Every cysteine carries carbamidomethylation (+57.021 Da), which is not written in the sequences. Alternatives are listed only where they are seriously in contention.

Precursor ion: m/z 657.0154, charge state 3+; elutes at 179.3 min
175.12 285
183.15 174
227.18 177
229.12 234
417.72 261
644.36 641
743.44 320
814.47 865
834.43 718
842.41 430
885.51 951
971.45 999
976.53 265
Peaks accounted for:
m/z 175.12: y1 +R
m/z 644.36: y5
m/z 743.44: y6 +V
m/z 814.47: y7 +A
m/z 885.51: y8 +A
m/z 842.41: b8
m/z 971.45: b9 +E
m/z 229.12: internal VE
Top candidate: SRPSIGEDEIAAVEQVLR
Certainty: 90%
Modified residues: none | Formula: C83H141N25O30 | Matched intensity: 75% | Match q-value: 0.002 | From protein: UDP-4-amino-4-deoxy-L-arabinose--oxoglutarate aminotransferase (arnB, Q9HY65) | Residues: 9-26 | Observed mass: 1968.024 Da | Order not shown by the fragments: S1-D8, E14-L17

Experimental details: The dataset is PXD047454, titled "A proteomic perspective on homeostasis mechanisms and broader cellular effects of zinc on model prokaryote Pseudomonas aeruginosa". The analysed material came from Pseudomonas aeruginosa PAO1. Proteomic study of how zinc availability affects Pseudomonas aeruginosa, comparing cultures grown in M9 minimal medium with or without 14.2 µM added Zn2+. Strain MPAO1 and a cntM knockout unable to make the zinc-complexing metabolite pseudopaline were used, with biological triplicates analysed by both DDA and DIA. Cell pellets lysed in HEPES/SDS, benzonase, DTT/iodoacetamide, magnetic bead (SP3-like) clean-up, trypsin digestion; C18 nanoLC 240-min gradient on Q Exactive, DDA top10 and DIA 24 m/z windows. Sample details: material: cells; medium: M9 minimal medium; time: 16 h (mid-log phase). The digest was prepared with trypsin. The measurements were made on Q Exactive.